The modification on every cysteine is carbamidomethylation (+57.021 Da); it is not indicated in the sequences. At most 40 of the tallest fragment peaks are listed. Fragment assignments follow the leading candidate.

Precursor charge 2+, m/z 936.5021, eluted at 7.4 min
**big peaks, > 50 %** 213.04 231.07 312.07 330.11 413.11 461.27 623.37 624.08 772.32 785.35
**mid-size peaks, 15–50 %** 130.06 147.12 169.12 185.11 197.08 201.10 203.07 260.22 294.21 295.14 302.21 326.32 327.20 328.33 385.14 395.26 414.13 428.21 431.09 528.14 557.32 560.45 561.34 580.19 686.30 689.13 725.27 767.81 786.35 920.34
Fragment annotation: y1-NH3 = 130.06, y1 = 147.12, a2 = 203.07, b2-H2O = 213.04, b2 = 231.07, y2 = 260.22, a3 = 302.21, b3-H2O = 312.07, b3 = 330.11, b4-H2O = 413.11, b4 = 431.09, y4 = 461.27, b5 = 528.14, y5 = 560.45, y11++ = 623.37, y6 = 689.13
Candidate: ETVTPVPTKTEEVSNLK
Assignment confidence: confident
Mods: none; Molecular formula: C81H138N20O30; Explained intensity: 47%; Bonds covered: 10 of 16; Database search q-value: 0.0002; Order not fixed by the main ion series: E1-T2, P7-E11, S14-N15

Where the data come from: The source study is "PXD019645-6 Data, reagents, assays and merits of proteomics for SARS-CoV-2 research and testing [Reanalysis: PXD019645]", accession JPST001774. Cell line lysates digested to peptides, analysed on an Orbitrap Fusion Lumos; includes stable isotope labelled and PRM assays; these runs are reprocessed search results. Proteolysis was carried out with trypsin. MS instrument: Orbitrap Fusion Lumos. Fragments were measured at unit resolution, so match them within 0.5 m/z.